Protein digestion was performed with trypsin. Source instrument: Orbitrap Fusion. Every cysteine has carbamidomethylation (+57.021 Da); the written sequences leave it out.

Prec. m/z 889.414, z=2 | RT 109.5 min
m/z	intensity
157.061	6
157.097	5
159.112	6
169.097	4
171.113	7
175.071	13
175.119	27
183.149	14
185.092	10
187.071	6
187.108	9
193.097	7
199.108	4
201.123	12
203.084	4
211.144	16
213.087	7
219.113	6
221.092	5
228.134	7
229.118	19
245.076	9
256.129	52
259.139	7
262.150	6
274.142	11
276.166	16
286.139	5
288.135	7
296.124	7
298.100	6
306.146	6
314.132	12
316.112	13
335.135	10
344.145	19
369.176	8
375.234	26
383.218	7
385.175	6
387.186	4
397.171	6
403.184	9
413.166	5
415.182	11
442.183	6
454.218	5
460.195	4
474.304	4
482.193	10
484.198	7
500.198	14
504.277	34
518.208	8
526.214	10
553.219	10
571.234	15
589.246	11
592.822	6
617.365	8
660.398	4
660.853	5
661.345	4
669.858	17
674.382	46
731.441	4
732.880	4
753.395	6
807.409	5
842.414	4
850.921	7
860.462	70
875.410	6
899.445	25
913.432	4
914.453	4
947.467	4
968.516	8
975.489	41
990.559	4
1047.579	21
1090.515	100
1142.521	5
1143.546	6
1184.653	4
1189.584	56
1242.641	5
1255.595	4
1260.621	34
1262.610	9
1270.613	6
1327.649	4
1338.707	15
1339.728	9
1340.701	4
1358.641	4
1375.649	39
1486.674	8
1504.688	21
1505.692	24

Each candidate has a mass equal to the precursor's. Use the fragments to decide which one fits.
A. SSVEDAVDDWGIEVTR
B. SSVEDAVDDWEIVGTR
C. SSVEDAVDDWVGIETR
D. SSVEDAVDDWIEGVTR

SSVEDAVDDWGIEVTR, option A. Count of matched b and y ions: 18 for A, 15 for B, 15 for C and 16 for D.

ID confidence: 99%
Peak labels: y9 at 1090.515; y7 at 860.462; y10 at 1189.584; b3-H2O at 256.129; y6 at 674.382; y8 at 975.489; y12 at 1375.649; y11 at 1260.621; y4 at 504.277; y1 at 175.119; y3 at 375.234; y13 13C at 1505.692; y13 at 1504.688; int(VED) at 344.145; int(VE) at 229.118; y2 at 276.166; b6-H2O at 571.234; b5-H2O at 500.198; b2 at 175.071; int(EDA) at 316.112; int(VT) at 201.123; int(VEDA) at 415.182; b6 at 589.246; b3 at 274.142; int(ED) at 245.076; int(SV) at 187.108; b4 at 403.184; b5 at 518.208; y5 at 617.365; y13-H2O at 1486.674; int(AV) at 171.113; y2-NH3 at 259.139; b2-H2O at 157.061; int(SV-CO) at 159.112; int(EDA-H2O) at 298.100; int(DA) at 187.071; b4-H2O at 385.175; int(DAV) at 286.139; int(SV-H2O) at 169.097
Likely also present: GYNFVDNTPDPTDPLLPSMGSPGHGTGTASVVISR (4+, m/z 889.93): b2 at 221.092; y2 at 262.150; b3 at 335.135; y4 at 474.304; y6 at 660.398; y7 at 731.441; y10 at 990.559; y11 at 1047.579; y14 at 1338.707